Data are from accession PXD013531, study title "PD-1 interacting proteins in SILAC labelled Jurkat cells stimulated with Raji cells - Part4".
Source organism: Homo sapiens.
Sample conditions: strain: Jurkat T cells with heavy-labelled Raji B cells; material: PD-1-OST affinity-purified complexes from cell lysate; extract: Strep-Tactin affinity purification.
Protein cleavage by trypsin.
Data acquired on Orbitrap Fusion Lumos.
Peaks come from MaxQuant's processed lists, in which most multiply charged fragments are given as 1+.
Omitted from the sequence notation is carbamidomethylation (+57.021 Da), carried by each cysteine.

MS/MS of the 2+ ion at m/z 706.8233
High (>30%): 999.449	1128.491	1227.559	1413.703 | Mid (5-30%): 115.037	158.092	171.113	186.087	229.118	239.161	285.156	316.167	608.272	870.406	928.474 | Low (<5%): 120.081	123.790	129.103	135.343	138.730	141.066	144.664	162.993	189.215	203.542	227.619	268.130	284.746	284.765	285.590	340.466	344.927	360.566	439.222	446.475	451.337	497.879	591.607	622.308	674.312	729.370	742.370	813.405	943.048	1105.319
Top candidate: NAVEEYVYEMR(+10.01) (prob. 99%)
PTMs: a heavy SILAC label on R11
Intensity explained: 66%
Bonds covered: 6 of 10
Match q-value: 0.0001
Protein match: Heat shock 70 kDa protein 4 (HSPA4, P34932)
Position in protein: 619-629
Species: Homo sapiens
Neutral mass: 1411.632 Da
Ions assigned:
158.092 a2
171.113 internal AV
186.087 b2
229.118 internal VE
268.130 b3-NH3
285.156 b3
316.167 y2
608.272 y4
870.406 y6
999.449 y7
1128.491 y8
1227.559 y9